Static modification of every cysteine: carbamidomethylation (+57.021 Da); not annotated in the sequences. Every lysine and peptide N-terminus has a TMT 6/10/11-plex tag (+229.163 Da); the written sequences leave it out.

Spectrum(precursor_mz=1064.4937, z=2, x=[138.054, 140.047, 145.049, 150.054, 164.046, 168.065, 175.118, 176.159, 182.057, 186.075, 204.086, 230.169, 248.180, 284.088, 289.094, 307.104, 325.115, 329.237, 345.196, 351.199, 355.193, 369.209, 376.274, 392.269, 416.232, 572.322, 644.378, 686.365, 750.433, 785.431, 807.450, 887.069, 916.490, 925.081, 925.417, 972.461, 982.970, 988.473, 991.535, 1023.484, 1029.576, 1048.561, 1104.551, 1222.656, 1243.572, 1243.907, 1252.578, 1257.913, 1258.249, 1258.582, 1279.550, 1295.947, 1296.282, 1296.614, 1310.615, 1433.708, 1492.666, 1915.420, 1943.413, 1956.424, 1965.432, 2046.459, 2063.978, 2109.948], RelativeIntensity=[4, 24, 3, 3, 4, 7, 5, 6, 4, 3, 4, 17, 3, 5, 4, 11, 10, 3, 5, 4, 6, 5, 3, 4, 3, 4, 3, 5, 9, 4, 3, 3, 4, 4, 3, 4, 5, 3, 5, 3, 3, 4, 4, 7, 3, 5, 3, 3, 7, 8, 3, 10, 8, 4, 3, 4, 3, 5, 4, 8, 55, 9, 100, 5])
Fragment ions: y1 (175.118); b1 (345.196); b2 (416.232); b4 (572.322); b5 (686.365); b6 (785.431); b9 (1104.551); y12-CH4SO (1279.550); y14-CH4SO (1492.666); cleaved tag (230.169)
Candidates:
- DAGVNVTMSPAQM(+15.99)GSMMR (very weak)
- DAGVNVTMSPAQMGSM(+15.99)MR (very weak)
- DAGVNVTMSPAQMGSMM(+15.99)R (very weak)
- DAGVNVTM(+15.99)SPAQMGSMMR (very weak)
The fragments leave the site open.
From protein: Succinate--CoA ligase [ADP/GDP-forming] subunit alpha, mitochondrial (NEMVEDRAFT_v1g246109, A7SLY9)
Organism: Nematostella vectensis
Observed mass: 2126.973 Da

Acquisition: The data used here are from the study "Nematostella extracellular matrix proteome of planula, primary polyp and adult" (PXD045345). The sample was obtained from Nematostella vectensis. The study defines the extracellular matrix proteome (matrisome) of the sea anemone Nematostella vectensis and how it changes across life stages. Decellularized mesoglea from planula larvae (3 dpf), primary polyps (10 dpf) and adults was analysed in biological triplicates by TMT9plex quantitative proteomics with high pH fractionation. The proteins had been digested by trypsin. Instrument for these spectra: Q Exactive.